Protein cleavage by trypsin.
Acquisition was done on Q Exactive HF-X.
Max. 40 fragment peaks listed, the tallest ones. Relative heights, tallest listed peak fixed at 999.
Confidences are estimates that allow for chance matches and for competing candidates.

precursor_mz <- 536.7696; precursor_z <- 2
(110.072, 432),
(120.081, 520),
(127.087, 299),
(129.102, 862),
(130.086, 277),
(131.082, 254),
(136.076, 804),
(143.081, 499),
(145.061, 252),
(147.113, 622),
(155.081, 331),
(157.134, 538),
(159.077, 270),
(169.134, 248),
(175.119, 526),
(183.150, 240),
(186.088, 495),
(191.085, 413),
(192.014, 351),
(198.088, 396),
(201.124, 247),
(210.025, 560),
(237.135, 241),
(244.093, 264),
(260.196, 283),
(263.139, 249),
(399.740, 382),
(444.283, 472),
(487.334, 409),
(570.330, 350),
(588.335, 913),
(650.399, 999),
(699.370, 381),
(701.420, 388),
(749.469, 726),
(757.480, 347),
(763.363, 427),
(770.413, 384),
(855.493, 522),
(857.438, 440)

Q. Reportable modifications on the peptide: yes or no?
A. No, there is none to report.

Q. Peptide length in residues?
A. The peptide has 10 residues.

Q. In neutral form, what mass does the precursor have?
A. A neutral mass of 1071.525 Da follows from (m/z − 1.00728) × 2.

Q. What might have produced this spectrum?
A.
1. GSASAEYFLK, confident

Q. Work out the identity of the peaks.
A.
147.113  y1
260.196  y2
570.330  y4
699.370  y5
770.413  y6
857.438  y7
145.061  b2
129.102  y1-H2O
130.086  y1-NH3
198.088  b3-H2O
120.081  immonium F
136.076  immonium Y

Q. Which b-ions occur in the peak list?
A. b2.

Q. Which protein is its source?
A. Phosphopantothenate--cysteine ligase (DPMN_075015, A0A9D3YGA6, Dreissena polymorpha), residues 68 to 77.

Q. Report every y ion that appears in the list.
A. y1, y2, y4, y5, y6 and y7.